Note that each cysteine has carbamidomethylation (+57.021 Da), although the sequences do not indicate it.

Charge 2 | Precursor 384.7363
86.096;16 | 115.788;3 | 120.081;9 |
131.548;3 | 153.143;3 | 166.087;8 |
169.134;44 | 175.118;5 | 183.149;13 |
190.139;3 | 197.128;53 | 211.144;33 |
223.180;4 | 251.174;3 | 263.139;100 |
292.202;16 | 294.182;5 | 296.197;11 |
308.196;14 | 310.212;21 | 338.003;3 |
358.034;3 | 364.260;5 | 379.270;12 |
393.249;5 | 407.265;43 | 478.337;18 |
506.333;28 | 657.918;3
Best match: VPLPVPF (very likely, 95%)
Modified residues: none
Molecular formula: C40H61N7O8
Monoisotopic mass: 767.4582 Da
Mass error: -0.1 ppm
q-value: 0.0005
Source protein: Ribosomal large subunit pseudouridine synthase D (rluD, Q1LNP0)
Location: 324-330
Precursor neutral mass: 767.458 Da
Peptide ends: one end was not made by the enzyme
Labelled peaks: 263.139: y(2)+, 197.128: b(2)+, 169.134: a(2)+, 407.265: b(4)+, 211.144: internal-PL, 506.333: b(5)+, 310.212: b(3)+, 478.337: a(5)+, 86.096: L/I immonium, 292.202: b(3)-H2O+, 308.196: internal-PLP, 183.149: internal-PL-CO, 379.270: a(4)+, 120.081: F immonium, 166.087: y(1)+, 294.182: internal-PVP

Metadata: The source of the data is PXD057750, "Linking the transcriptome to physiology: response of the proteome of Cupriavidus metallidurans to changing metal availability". Taxon: Cupriavidus metallidurans CH34. Sample details: medium: Tris-buffered mineral salt medium with sodium gluconate. The protein sample was treated with trypsin for digestion. Spectra from Orbitrap Exploris 480, fragmentation method HCD.